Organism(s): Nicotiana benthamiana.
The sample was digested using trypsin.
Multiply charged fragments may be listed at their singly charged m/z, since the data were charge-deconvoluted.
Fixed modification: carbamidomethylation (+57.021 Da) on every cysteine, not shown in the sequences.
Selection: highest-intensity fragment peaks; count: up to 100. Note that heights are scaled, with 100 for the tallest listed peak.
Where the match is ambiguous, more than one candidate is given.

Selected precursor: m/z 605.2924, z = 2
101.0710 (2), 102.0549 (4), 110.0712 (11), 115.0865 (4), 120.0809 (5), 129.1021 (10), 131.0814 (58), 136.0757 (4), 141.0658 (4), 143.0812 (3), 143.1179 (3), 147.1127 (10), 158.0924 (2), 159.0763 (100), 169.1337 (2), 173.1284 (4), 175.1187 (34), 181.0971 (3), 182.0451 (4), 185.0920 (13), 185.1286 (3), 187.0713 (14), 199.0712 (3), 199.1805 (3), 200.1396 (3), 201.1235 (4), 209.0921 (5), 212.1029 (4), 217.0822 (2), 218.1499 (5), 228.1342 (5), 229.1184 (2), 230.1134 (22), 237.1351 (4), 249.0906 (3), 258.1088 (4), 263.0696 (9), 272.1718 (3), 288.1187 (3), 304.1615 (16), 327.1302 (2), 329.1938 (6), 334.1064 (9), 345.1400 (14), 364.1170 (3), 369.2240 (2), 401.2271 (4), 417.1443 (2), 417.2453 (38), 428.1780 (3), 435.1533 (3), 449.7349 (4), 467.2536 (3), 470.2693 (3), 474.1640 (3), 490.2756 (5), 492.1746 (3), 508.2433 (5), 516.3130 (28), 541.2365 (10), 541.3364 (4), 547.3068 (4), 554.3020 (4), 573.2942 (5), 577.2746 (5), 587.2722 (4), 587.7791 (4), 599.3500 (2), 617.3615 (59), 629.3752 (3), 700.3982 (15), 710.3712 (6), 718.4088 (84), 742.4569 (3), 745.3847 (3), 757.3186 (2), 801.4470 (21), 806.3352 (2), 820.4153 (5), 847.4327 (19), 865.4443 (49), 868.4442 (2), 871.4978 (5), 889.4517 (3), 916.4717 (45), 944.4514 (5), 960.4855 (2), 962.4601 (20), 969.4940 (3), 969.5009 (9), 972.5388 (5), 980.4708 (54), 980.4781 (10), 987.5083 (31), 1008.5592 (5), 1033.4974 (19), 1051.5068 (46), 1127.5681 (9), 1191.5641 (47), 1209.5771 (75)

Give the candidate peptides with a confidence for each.
* SAADM[Oxidation]TTVLER 99%

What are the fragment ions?
b2 at 159.0763, y6 at 718.4088, prec at 1209.5771, y5 at 617.3615, a2 at 131.0814, y8 at 980.4708, y7 at 865.4443, y9 at 1051.5068, y8-CH4SO at 916.4717, y3 at 417.2453, y1 at 175.1187, y9-CH4SO at 987.5083, y4 at 516.3130, b3 at 230.1134, y7-CH4SO at 801.4470, y8-H2O at 962.4601, y9-H2O at 1033.4974, y7-H2O at 847.4327, y2 at 304.1615, y6-H2O at 700.3982, b4 at 345.1400, internal-AD at 187.0713, internal-ADM[Oxidation] at 334.1064, internal-DM[Oxidation] at 263.0696, prec-CH4SO(2+) at 573.2942, internal-TV-CO at 173.1284, internal-TV at 201.1235, internal-AAD at 258.1088, b3-H2O at 212.1029, imm(E) at 102.0549, b2-H2O at 141.0658, internal-AA-CO at 115.0865, internal-M[Oxidation]T at 249.0906, internal-ADM[Oxidation]T at 435.1533, b5-H2O at 474.1640, b5 at 492.1746, internal-DM[Oxidation]T at 364.1170, internal-AA at 143.0812, b5-CH4SO at 428.1780, y1-NH3 at 158.0924, y5-H2O at 599.3500, b4-H2O at 327.1302

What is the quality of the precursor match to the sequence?
A theoretical m/z of 605.2926 puts the error at -0.4 ppm.